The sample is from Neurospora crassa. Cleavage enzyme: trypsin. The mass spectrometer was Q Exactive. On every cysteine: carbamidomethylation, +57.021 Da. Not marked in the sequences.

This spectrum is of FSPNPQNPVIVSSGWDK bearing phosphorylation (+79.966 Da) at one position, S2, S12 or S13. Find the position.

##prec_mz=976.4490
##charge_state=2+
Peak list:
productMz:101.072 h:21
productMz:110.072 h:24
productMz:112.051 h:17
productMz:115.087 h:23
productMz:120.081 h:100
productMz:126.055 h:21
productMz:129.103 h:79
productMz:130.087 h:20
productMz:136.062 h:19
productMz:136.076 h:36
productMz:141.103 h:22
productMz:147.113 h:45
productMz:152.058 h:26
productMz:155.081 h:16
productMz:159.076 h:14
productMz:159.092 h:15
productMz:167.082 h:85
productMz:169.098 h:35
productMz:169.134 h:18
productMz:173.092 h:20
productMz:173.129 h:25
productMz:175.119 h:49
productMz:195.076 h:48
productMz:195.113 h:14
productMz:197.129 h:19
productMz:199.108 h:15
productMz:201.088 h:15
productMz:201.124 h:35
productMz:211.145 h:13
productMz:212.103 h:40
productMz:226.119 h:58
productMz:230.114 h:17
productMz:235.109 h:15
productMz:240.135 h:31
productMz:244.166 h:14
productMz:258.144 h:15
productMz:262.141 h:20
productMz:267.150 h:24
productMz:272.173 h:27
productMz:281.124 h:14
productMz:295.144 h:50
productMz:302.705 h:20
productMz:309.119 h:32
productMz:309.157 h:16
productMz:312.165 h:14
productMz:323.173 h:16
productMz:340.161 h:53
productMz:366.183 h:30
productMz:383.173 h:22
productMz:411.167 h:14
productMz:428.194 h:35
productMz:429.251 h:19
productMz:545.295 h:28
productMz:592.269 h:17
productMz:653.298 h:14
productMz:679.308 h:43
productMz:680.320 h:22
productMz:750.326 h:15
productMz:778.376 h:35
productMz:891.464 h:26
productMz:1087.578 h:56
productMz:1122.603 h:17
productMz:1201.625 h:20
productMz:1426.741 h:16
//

The modification lies on S2, hence FS[+79.9663]PNPQNPVIVSSGWDK. A modification at S2 accounts for y(6) at 679.308, y(7) at 778.376 and y(10) at 1087.578, whereas one at S12 does not. The evidence from y(6) at 679.308, y(7) at 778.376 and y(10) at 1087.578 fits S2 and not S13.

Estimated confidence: 99%
Identified fragments: Imm-Q (101.072) | Imm-F (120.081) | y(1)-H2O (129.103) | y(1)-NH3 (130.087) | y(1) (147.113) | Imm-W (159.092) | y(2) (262.141) | internal PNP (309.157) | internal NPQ (340.161) | b(4)-H3PO4 (428.194) | y(5) (592.269) | b(6)-H3PO4 (653.298) | y(6) (679.308) | y(7) (778.376) | y(8) (891.464) | y(10) (1087.578) | y(11) (1201.625) | y(13) (1426.741)